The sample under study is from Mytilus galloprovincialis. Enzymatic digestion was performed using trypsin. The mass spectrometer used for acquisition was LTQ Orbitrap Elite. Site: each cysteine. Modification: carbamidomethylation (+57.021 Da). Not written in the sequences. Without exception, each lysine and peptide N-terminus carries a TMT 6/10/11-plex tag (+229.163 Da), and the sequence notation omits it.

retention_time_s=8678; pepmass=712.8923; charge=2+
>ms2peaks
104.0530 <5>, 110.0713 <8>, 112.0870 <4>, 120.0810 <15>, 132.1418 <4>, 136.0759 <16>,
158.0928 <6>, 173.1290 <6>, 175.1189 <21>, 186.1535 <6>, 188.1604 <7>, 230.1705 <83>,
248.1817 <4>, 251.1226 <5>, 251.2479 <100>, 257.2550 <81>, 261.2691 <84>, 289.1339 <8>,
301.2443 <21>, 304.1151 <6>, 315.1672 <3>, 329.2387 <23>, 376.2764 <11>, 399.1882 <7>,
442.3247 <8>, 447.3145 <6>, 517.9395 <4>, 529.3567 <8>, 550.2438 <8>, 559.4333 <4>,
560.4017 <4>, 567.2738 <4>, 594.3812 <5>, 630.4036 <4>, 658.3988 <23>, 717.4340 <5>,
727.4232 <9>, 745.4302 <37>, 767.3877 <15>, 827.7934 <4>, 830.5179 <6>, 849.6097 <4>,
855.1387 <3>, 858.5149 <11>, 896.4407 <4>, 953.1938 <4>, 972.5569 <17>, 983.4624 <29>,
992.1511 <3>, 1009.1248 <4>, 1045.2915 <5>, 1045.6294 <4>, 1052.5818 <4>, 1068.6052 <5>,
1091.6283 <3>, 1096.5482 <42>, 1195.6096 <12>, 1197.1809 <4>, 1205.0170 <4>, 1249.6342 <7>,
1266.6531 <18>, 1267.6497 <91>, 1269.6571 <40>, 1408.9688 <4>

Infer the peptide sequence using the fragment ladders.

The precursor's neutral mass is 1423.770 Da, given m/z 712.8923 and charge 2+.

From the C-terminus, the y series, with water plus one proton (19.018) as its origin:
y1 175.1189: +156.1011 = R
y(n) 567.2738: +392.1549 = residues not identified by this step
y(n) 767.3877: +200.1139 = tentatively L/I + S, or T + V, order unknown
y(n) 983.4624: +216.0747 = tentatively D + T, or E + S, order unknown
y(n) 1096.5482: +113.0858 = L/I
How far from the last y ion to MH+? 328.23 = V with the terminal +229.16

In the b series, reading runs from the N-terminus and begins at a proton (1.007):
b1 329.2387: +328.2314 = V with the terminal +229.16
b2 442.3247: +113.0860 = L/I
b3 529.3567: +87.0320 = S
b4 658.3988: +129.0421 = E
b5 745.4302: +87.0314 = S
b6 858.5149: +113.0847 = L/I
b7 972.5569: +114.0420 = N
Gap between the last b ion and the whole peptide (MH+, less water): 434.21 = residues not identified by this step

Given the precursor mass, the b ion at 972.5569 and the y ion at 175.1189 break bonds that are 278.11 apart: tentatively D + Y, or F + M, order unknown

Reading, N- to C-terminus: VLSESLN(278.11 Da)R (unresolved stretches are given as masses). Each L may be isoleucine.

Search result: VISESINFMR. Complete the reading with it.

FM accounts for the 278.11 gap (calc. 278.109).
Peptide mass: 1423.770 Da (calculated).

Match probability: 99%
What each peak is:
ion	m/z
y1	175.1189
y4	567.2738
y6	767.3877
y8	983.4624
y9	1096.5482
b1	329.2387
b2	442.3247
b3	529.3567
b4	658.3988
b5	745.4302
b6	858.5149
b7	972.5569
y1-NH3	158.0928
y2-NH3	289.1339
y4-NH3	550.2438
b5-H2O	727.4232
a1	301.2443
a4	630.4036
a5	717.4340
a6	830.5179
internal SES	304.1151
internal SIN	315.1672
imm. M	104.0530
imm. R-NH3	112.0870
imm. F	120.0810
whole tag	230.1705